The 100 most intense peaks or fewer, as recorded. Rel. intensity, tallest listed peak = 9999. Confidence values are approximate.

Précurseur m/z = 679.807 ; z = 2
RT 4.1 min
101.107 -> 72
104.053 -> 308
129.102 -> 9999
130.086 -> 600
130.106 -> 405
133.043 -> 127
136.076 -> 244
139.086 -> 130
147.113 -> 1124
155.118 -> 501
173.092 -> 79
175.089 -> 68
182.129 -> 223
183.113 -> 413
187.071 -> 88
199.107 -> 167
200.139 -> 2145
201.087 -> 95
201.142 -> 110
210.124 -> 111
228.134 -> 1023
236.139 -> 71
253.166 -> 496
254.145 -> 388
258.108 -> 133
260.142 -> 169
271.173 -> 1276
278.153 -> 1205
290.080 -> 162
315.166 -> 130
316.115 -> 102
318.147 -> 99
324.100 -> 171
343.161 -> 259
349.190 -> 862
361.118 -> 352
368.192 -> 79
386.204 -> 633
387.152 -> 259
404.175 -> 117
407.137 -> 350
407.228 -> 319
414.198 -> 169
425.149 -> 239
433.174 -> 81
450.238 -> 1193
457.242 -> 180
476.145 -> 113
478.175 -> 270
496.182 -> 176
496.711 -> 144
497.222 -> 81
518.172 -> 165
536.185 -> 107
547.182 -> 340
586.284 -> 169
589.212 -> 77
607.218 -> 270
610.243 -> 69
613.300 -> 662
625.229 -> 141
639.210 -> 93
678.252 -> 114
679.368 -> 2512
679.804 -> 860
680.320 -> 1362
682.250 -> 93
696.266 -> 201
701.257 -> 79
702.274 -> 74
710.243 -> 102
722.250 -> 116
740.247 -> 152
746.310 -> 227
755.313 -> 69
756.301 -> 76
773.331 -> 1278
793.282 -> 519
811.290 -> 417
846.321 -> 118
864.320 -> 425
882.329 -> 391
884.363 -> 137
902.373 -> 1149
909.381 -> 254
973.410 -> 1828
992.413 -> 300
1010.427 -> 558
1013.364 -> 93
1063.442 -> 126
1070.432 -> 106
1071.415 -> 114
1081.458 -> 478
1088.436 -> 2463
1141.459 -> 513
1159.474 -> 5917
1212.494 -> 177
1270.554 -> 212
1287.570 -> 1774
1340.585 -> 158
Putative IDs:
1) AKADAEC[+57.0215]YTAMK (very strong)
Modifications: carbamidomethylation on C7
Formula: C56H91N15O20S2
Calculated mass: 1357.6006 Da
Matched intensity: 78%
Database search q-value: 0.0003
Observed mass: 1357.599 Da
Stretches of unproven order: none
Peak assignments: 147.113 y1, 278.153 y2, 349.190 y3, 450.238 y4, 613.300 y5, 773.331 y6, 902.373 y7, 973.410 y8, 1088.436 y9, 1159.474 y10, 1287.570 y11, 200.139 b2, 271.173 b3, 386.204 b4, 457.242 b5, 586.284 b6, 746.310 b7, 909.381 b8, 1010.427 b9, 1081.458 b10, 1212.494 b11, 129.102 y1-H2O, 130.086 y1-NH3, 260.142 y2-H2O, 755.313 y6-H2O, 756.301 y6-NH3, 884.363 y7-H2O, 1070.432 y9-H2O, 1071.415 y9-NH3, 1141.459 y10-H2O, 1270.554 y11-NH3, 182.129 b2-H2O, 183.113 b2-NH3, 253.166 b3-H2O, 368.192 b4-H2O, 992.413 b9-H2O, 496.711 b9-H2O^2, 1063.442 b10-H2O, 679.804 p^2, 173.092 internal TA, 187.071 internal AD, 201.087 internal AE, 258.108 internal ADA, 290.080 internal EC[+57.0215], 315.166 internal KAD, 316.115 internal DAE, 324.100 internal C[+57.0215]Y, 361.118 internal AEC[+57.0215], 387.152 internal ADAE, 407.137 internal C[+57.0215]YT-H2O, 425.149 internal C[+57.0215]YT, 476.145 internal DAEC[+57.0215], 496.182 internal C[+57.0215]YTA, 101.107 imm(K), 104.053 imm(M), 133.043 imm(C(cam)), 136.076 imm(Y), 130.106 y1-H2O 13C, 201.142 b2 13C

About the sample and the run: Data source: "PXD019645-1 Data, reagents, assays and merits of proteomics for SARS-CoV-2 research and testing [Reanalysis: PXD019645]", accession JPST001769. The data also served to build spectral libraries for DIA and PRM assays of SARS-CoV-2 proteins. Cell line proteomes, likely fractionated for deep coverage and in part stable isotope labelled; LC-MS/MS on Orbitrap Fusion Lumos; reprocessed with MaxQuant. Enzyme: trypsin. Measurements were performed with Orbitrap Fusion Lumos as the instrument.